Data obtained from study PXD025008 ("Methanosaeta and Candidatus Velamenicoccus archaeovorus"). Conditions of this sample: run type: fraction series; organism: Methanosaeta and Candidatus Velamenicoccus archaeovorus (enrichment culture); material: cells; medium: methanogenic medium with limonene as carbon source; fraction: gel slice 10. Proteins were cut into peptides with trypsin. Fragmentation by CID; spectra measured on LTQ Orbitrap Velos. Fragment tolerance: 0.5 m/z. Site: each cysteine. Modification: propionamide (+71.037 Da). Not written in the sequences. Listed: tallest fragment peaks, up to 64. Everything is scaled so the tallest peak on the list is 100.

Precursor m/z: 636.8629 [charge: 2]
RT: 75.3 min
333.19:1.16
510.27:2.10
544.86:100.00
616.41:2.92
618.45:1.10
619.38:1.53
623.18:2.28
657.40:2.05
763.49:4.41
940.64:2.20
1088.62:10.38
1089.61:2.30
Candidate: ALPDIFGLLGEK (0.90)
Modified residues: none
Molecular formula: C60H97N13O17
Monoisotopic mass: 1271.7125 Da
Precursor mass error: -1.0 ppm
Intensity explained: 96%
Residues whose order the peaks leave open: A1-L2, P3-I5, G7-L9, G10-K12
Annotated peaks: 333.19: y3, 510.27: b5, 544.86: y10++, 616.41: y6, 657.40: b6, 763.49: y7, 940.64: b9, 1088.62: y10, 1089.61: y10 isotope